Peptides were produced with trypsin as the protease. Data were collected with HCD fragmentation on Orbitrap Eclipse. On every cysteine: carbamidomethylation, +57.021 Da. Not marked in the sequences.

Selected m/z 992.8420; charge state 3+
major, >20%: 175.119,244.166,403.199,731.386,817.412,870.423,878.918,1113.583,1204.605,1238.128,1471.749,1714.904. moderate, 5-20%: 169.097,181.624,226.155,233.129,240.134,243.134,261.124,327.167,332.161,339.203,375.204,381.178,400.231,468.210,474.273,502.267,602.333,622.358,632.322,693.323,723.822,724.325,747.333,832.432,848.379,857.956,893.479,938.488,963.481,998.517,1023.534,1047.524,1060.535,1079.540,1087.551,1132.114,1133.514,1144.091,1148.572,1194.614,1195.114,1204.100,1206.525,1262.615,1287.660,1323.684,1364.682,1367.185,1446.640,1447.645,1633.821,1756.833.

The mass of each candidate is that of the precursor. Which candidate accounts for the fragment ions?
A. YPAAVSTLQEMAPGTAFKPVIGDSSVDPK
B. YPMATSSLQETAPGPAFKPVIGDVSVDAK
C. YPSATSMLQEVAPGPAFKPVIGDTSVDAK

Answer: A

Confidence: 0.99
Labelled peaks: 244.17: y2 +PK, 632.32: y6, 1113.58: y11, 1714.90: y17, 857.96: y17^2+, 893.48: y18^2+ +A, 1087.55: y21^2+ +QEM, 1144.09: y22^2+ +L, 1194.61: y23^2+ +T, 1238.13: y24^2+ +S, 1287.66: y25^2+ +V, 938.49: y28^3+ +PAA, 261.12: b2 +YP, 332.16: b3 +A, 403.20: b4 +A, 502.27: b5 +V, 1060.54: b10, 1262.62: b12 +MA, 1367.19: b27^2+, 226.16: y2-H2O, 998.52: y10-H2O, 233.13: a2, 375.20: a4, 474.27: a5, 240.13: internal PAA, 327.17: internal APGT, 339.20: internal PAAV, 602.33: internal PGTAFK, 1195.11: y23^2+ isotope
Probably mixed in: ELIPGSPEPCPGQQAPGPEPSQPVQELTSQTPSFPQR/4 at m/z 992.74, with 175.12: y1, 243.13: b2, 400.23: y3, 731.39: y6, 832.43: y7, 1047.52: y9, 1148.57: y10